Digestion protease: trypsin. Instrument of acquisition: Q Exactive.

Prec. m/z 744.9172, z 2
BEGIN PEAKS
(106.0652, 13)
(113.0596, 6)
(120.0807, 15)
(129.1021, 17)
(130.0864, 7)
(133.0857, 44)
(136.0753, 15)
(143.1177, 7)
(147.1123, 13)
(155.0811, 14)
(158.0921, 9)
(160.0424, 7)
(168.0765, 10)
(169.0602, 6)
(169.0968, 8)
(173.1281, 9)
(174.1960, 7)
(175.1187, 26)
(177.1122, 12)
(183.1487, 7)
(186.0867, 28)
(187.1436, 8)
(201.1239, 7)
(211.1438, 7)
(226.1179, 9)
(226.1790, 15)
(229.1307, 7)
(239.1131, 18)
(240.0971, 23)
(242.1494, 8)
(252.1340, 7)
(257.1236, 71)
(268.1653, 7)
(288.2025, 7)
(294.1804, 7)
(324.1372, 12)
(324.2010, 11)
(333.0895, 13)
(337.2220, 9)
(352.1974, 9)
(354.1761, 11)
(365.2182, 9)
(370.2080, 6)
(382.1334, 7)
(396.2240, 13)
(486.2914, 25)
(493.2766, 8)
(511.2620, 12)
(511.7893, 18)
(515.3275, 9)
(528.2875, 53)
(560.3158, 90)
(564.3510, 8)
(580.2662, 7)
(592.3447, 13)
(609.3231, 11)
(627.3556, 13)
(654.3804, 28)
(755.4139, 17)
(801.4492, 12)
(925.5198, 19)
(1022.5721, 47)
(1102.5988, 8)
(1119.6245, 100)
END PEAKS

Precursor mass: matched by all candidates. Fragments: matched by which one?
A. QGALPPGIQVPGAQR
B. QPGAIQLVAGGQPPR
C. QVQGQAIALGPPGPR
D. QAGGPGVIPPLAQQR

Answer: A
Looking at matched b and y ions, we get 12 for A, 5 for B, 1 for C and 2 for D.

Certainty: confident, 99%
Identified fragments: int. PG (155.08); a2 (158.09); b2-H2O (168.08); b2-NH3 (169.06); y1 (175.12); int. LP-CO (183.15); b2 (186.09); int. LP (211.14); int. PGA (226.12); a3 (229.13); b3-H2O (239.11); b3-NH3 (240.10); int. IQ (242.15); int. PPG (252.13); b3 (257.12); int. PGI (268.17); b4-H2O (352.20); int. PGAQ (354.18); int. LPPG (365.22); b4 (370.21); int. PGIQ (396.22); int. PPGIQ (493.28); y5-NH3 (511.26); y10++ (511.79); y5 (528.29); y11++ (560.32); int. PPGIQV (592.34); y6 (627.36); y7 (755.41); y9 (925.52); y10 (1022.57); y11-NH3 (1102.60); y11 (1119.62)